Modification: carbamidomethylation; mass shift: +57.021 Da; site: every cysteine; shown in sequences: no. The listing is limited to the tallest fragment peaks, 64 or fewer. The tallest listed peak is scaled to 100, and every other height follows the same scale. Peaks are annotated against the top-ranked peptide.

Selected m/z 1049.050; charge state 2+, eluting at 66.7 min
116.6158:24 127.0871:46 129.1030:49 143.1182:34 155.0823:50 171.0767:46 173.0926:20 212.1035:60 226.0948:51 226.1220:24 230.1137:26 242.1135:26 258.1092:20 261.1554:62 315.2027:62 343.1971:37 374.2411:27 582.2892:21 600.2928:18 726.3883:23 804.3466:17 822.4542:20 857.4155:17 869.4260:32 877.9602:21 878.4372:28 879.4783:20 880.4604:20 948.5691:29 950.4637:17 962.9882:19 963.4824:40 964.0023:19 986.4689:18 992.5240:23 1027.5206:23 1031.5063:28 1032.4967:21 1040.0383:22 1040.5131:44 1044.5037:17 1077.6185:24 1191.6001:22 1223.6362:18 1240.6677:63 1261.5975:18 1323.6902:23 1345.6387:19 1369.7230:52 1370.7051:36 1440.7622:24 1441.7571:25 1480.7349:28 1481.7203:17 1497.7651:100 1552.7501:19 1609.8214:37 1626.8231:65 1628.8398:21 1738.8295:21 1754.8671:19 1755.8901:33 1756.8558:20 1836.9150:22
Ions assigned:
261.1554  y2 +NK
374.2411  y3 +L
948.5691  y8
1077.6185  y9 +E
1240.6677  y10 +Y
1369.7230  y11 +E
1440.7622  y12 +A
1497.7651  y13 +G
1626.8231  y14 +E
1754.8671  y15 +Q
962.9882  y17++ +GL
173.0926  b2 +AT
230.1137  b3 +G
343.1971  b4 +L
600.2928  b6 +QE
857.4155  b9 +GAE
1836.9150  b17
129.1030  y1-H2O
1223.6362  y10-NH3
1480.7349  y13-NH3
869.4260  y15-NH3++
155.0823  b2-H2O
212.1035  b3-H2O
582.2892  b6-H2O
315.2027  a4
1040.0383  precursor-H2O++
1040.5131  precursor-NH3++
258.1092  internal QE
963.4824  y17++ iso1
1441.7571  y12 iso1
Putative peptide: ATGLQEGAEYEFRVTALNK
Estimated probability: 90%
PTMs: none
Chemical formula: C92H145N25O31
Monoisotopic mass: 2096.0538 Da
Cleavages seen: 12 of 18
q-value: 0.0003
Protein: Titin (TTN, A0ABM5EUM0)
Position in protein: 21622-21640
Protein's organism: Pogona vitticeps
Measured neutral mass: 2096.085 Da
Stretches of unproven order: A1-T2, F12-A16, N18-K19

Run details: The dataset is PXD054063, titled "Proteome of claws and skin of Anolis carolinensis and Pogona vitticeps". The study covers Anolis carolinensis and Pogona vitticeps. The proteins were cleaved with trypsin. Instrument: Orbitrap Exploris 480, HCD.